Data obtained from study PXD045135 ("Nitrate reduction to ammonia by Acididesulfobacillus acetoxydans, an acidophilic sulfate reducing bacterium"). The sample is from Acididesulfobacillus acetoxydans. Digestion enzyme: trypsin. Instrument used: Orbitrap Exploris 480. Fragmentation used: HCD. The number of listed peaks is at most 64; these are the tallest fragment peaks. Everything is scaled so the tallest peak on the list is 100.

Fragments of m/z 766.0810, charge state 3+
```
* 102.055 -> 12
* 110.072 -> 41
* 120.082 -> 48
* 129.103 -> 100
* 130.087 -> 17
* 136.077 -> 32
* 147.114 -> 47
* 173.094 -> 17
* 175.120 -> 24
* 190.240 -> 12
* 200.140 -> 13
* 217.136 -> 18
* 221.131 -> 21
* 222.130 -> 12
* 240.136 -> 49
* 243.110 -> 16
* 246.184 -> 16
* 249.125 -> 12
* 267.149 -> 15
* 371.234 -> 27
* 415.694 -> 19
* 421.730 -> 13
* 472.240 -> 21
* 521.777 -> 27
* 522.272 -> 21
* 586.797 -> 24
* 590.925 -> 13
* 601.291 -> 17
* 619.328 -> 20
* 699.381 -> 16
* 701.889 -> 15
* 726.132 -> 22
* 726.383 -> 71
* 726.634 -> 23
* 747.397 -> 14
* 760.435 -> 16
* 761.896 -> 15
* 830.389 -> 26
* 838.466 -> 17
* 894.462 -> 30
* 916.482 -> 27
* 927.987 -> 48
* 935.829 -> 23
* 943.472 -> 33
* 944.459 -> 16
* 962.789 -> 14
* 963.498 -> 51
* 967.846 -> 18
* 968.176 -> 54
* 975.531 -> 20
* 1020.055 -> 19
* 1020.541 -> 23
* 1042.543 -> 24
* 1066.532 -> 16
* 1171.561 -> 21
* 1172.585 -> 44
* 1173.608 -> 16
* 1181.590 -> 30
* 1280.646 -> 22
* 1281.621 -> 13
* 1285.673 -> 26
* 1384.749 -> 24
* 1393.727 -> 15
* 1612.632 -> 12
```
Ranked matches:
  EKIAPVQHIVDTAFQAMQAAK: 0.90
Calculated monoisotopic mass: 2295.2045 Da
Mass error: +7.2 ppm
Protein: Peptidase T (pepT, A0A8S0WWP2)
Location: 325-345
Species: Acididesulfobacillus acetoxydans
Observed mass: 2295.221 Da
Residues whose order the peaks leave open: E1-K2, P5-H8, T12-A13, A16-A20
Peaks accounted for:
y1-H2O+	129.103
y18++	963.498
b2-H2O+	240.136
y17++	927.987
imm F	120.082
y1+	147.114
imm H	110.072
y11+	1181.590
y8+	894.462
b3+	371.234
b13-H2O+	1384.749
y12+	1280.646
y6+	619.328
y19++	1020.055
y1-NH3+	130.087
y10+	1066.532
b13++	701.889
y13+	1393.727
y7+	747.397
y2-H2O+	200.140
a1+	102.055